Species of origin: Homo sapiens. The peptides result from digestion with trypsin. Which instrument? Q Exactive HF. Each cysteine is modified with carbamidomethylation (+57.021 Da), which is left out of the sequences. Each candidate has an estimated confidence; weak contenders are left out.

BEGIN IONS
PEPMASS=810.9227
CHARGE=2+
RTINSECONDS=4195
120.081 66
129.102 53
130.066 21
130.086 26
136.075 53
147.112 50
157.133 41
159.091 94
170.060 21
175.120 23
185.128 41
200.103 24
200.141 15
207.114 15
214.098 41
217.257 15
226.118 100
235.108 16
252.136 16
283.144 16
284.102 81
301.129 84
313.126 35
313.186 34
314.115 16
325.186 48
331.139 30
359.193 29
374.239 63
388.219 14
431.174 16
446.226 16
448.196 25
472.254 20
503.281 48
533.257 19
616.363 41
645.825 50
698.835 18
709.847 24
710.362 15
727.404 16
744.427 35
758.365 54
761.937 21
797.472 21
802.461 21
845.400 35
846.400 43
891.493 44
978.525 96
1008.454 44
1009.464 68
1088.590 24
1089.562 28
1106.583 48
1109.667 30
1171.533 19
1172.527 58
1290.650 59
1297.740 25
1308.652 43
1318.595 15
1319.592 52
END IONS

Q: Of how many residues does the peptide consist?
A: The peptide is 14 residues long.

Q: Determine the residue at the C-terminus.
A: Lysine, written K.

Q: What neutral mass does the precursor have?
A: Mass (neutral) 1619.831 Da, computed as (m/z − 1.00728) × 2.

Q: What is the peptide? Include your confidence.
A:
  IAQW(ox)QSFQLEGGLK: very likely

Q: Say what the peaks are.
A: [(978.525, "y9+"), (159.091, "imm(W)"), (120.081, "imm(F)"), (374.239, "y4+"), (1290.650, "y11-H2O+"), (129.102, "y1-H2O+"), (147.112, "y1+"), (645.825, "y11-H2O++"), (503.281, "y5+"), (1106.583, "y10+"), (891.493, "y8+"), (1308.652, "y11+"), (616.363, "y6+"), (185.128, "b2+"), (157.133, "a2+"), (744.427, "y7+"), (313.186, "b3+"), (331.139, "int(QW(ox))"), (1089.562, "y10-NH3+"), (130.086, "y1-NH3+"), (200.103, "int(AQ)"), (235.108, "int(SF)"), (727.404, "y7-NH3+"), (207.114, "int(SF-CO)")]